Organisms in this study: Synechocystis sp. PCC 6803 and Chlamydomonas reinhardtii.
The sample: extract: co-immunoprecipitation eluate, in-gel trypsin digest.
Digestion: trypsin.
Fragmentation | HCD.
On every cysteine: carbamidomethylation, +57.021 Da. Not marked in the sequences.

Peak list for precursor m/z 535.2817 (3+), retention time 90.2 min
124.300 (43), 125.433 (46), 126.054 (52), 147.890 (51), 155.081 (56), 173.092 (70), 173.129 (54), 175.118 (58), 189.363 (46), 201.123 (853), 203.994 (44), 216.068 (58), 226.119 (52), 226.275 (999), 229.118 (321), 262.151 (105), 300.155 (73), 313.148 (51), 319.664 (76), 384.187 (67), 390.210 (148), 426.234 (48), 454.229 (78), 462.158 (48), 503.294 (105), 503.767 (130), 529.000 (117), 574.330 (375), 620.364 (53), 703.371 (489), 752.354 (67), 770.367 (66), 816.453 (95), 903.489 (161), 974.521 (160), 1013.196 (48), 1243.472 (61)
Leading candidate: DIATASAASLEALQSR
Confidence: 99%
Also possible: none
Precursor error: +1.2 ppm
Bond coverage: 11 of 15
Neutral mass: 1602.823 Da
Stretches of unproven order: D1-I2, T4-A7
Peaks accounted for:
| m/z | ion |
|---|---|
| 175.118 | y1 |
| 262.151 | y2 |
| 390.210 | y3 |
| 503.294 | y4 |
| 574.330 | y5 |
| 703.371 | y6 |
| 816.453 | y7 |
| 903.489 | y8 |
| 974.521 | y9 |
| 229.118 | b2 |
| 300.155 | b3 |
| 454.229 | b5-H2O |
| 770.367 | b9-H2O |
| 201.123 | a2 |
| 155.081 | int(AT-H2O) |
| 173.092 | int(AT) |